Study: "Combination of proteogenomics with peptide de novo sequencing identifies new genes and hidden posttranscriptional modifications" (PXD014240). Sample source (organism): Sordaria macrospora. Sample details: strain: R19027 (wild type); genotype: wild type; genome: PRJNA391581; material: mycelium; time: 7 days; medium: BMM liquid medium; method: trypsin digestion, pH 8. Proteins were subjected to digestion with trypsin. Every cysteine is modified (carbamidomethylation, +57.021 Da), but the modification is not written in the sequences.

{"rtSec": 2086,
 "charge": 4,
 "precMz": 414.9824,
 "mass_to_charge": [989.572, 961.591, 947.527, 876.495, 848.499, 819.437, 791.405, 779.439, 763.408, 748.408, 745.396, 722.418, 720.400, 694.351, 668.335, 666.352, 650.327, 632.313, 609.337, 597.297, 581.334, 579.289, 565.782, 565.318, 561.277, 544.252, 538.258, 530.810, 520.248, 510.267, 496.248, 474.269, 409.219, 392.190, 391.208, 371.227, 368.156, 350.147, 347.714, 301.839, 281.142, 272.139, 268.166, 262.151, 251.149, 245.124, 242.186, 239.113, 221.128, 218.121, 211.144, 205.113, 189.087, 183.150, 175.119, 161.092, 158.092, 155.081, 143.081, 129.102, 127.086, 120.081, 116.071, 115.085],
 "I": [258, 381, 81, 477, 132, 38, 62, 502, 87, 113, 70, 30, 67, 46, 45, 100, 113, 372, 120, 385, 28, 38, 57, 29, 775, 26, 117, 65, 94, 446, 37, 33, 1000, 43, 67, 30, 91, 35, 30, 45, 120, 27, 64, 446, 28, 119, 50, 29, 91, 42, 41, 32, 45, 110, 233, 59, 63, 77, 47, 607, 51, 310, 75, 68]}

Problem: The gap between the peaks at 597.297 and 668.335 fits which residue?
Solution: A residue mass of 71.037, that of alanine (A), matches the observed gap of 71.038.

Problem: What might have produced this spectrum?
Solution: LKETHLGPLASTFSR
Estimated probability: 98%
Not ruled out: none

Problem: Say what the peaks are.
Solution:
- y1, 175.119
- y2, 262.151
- y3, 409.219
- y3²⁺, 205.113
- y4, 510.267
- y5, 597.297
- y6, 668.335
- b2, 242.186
- b3, 371.227
- b5, 609.337
- b6, 722.418
- b7, 779.439
- b8, 876.495
- b9, 989.572
- b10²⁺, 530.810
- y1-NH3, 158.092
- y2-NH3, 245.124
- y3-H2O, 391.208
- y3-NH3, 392.190
- y5-H2O, 579.289
- y6-H2O, 650.327
- y7-H2O, 763.408
- b11-H2O²⁺, 565.318
- a8, 848.499
- GP-CO internal, 127.086
- GP internal, 155.081
- ST-CO internal, 161.092
- PL-CO internal, 183.150
- ST internal, 189.087
- PL internal, 211.144
- TH internal, 239.113
- HL internal, 251.149
- LGP internal, 268.166
- ETH-H2O internal, 350.147
- ETH internal, 368.156
- KETH internal, 496.248
- imm(F), 120.081